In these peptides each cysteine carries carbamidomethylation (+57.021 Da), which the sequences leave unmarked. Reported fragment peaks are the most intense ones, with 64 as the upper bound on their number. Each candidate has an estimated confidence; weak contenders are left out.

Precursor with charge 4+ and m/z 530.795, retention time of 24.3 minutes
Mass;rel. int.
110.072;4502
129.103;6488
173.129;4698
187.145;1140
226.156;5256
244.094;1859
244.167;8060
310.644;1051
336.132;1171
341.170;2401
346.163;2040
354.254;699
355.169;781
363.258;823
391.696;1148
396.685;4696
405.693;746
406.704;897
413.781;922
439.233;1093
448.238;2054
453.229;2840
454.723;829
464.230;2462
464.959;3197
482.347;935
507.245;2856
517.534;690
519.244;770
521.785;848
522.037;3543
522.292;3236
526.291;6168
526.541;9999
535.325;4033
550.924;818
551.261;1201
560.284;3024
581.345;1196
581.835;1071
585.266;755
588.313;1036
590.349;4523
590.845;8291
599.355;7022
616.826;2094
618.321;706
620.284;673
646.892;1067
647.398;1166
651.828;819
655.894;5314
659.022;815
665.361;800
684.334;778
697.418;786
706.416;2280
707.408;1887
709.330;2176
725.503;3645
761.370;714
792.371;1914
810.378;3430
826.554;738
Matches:
1) (-17.03)-QSHKSSATIQNETPKKKPK	99%
Modified residues: cyclisation to pyroglutamate on the N-terminus
Calculated mass: 2119.1386 Da
Intensity explained: 71%
Bond coverage: 10 of 18
From protein: Protein FAM76B (FAM76B, Q5HYJ3)
Protein positions: 203-221
Protein's organism: Homo sapiens
Residues whose order the peaks leave open: Q1-H3, S6-A7, N11-E12, P14-K17, P18-K19
Assigned peaks: immonium H 110.07, y(1)-H2O 129.10, y(2)-H2O 226.16, internal-NE 244.09, y(2) 244.17, b(6)-H2O^2 310.64, b(3) 336.13, b(7)-H2O^2 346.16, y(3)-H2O 354.25, b(7)^2 355.17, y(6)^2 363.26, b(8)-H2O^2 396.69, b(8)^2 405.69, y(7)^2 413.78, b(9)-H2O^2 453.23, b(4) 464.23, y(4)-H2O 482.35, precursor-H2O^4 526.29, precursor-NH3^4 526.54, y(9)^2 535.33, b(5) 551.26, y(10)-H2O^2 590.35, y(10)-NH3^2 590.85, y(10)^2 599.36, b(6)-H2O 620.28, y(11)-H2O^2 646.89, y(11)-H2O^2 M+1 647.40, y(11)^2 655.89, y(12)-H2O^2 697.42, y(12)^2 706.42, b(7) 709.33, y(6) 725.50, b(8)-H2O 792.37, b(8) 810.38, y(7) 826.55

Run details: Sample from Homo sapiens. Digestion of the proteins employed trypsin. Tandem mass spectra were obtained by HCD.